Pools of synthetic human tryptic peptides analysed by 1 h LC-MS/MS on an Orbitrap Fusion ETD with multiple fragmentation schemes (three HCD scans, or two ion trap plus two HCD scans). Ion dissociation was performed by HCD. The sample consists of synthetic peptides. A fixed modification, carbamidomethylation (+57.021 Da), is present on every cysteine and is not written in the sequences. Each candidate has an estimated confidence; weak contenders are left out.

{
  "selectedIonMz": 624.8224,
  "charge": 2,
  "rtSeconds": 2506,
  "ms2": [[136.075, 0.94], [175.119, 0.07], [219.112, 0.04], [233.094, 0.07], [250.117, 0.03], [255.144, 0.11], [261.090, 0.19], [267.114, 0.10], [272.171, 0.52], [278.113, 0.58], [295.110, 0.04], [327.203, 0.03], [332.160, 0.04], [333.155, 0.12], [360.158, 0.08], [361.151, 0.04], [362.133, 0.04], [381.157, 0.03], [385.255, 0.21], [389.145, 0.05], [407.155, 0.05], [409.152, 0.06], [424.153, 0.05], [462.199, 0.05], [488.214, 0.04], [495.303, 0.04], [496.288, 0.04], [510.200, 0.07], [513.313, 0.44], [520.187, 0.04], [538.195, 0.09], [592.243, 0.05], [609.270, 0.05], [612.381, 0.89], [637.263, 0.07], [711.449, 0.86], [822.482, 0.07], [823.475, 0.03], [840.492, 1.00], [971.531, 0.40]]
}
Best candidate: GGYMEVVQIPR
Confidence: 0.99
PTMs: none
Chemical formula: C55H89N15O16S
Monoisotopic mass: 1247.6332 Da
Precursor mass error: -2.4 ppm
Bond coverage: 8 of 10
Order taken from the database: G1-Y3
Explained peaks: y1 = 175.12, y2 = 272.17, y3 = 385.26, y4 = 513.31, y5 = 612.38, y6 = 711.45, y7 = 840.49, y8 = 971.53, b3 = 278.11, b4 = 409.15, b5 = 538.20, b6 = 637.26, y2-17 = 255.14, y4-18 = 495.30, y4-17 = 496.29, y7-18 = 822.48, b5-18 = 520.19, a3 = 250.12, a4 = 381.16, a5 = 510.20, a6 = 609.27, int ME-28 = 233.09, int ME = 261.09, int YM-28 = 267.11, int YM = 295.11, int VVQ = 327.20, int MEV = 360.16, int YME = 424.15, Imm-Y = 136.08